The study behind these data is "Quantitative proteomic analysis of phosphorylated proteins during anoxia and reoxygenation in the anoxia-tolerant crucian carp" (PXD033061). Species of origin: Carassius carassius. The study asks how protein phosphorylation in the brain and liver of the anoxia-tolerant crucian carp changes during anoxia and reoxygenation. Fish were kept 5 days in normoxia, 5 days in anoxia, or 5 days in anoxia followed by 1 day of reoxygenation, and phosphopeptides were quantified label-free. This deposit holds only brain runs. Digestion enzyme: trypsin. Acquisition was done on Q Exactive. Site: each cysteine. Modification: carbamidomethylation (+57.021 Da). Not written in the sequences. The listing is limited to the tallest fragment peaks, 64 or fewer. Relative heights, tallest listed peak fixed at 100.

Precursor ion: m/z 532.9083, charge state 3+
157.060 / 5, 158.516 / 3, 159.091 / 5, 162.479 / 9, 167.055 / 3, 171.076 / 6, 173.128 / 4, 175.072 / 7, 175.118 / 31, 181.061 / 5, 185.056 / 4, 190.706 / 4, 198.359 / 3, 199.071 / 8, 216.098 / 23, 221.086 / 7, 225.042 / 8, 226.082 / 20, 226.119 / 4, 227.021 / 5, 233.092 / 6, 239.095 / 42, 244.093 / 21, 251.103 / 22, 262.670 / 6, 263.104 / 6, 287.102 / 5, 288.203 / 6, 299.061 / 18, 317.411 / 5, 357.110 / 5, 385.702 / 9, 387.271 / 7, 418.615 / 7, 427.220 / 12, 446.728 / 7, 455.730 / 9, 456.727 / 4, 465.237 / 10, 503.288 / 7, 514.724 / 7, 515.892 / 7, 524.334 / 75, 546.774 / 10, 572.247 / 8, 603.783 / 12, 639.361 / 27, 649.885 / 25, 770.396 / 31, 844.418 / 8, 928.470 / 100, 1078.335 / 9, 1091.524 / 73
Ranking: {"NEFDYGTMDHVIR": "99%"}
Mods: none | Formula: C69H101N19O23S | Matched intensity: 61% | Backbone bonds with an ion: 10 of 12 | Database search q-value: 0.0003 | Precursor neutral mass: 1595.703 Da | Order not fixed by the main ion series: N1-E2, G6-T7
Assigned peaks: 928.470 (y8) | 524.334 (y4) | 1091.524 (y9) | 175.118 (y1) | 770.396 (y6) | 639.361 (y5) | 216.098 (a2) | 244.093 (b2) | 226.082 (b2-H2O) | 603.783 (y10++) | 427.220 (y7-H2O++) | 385.702 (y6++) | 455.730 (y8-H2O++) | 387.271 (y3) | 262.670 (y4++) | 288.203 (y2) | 263.104 (FD internal)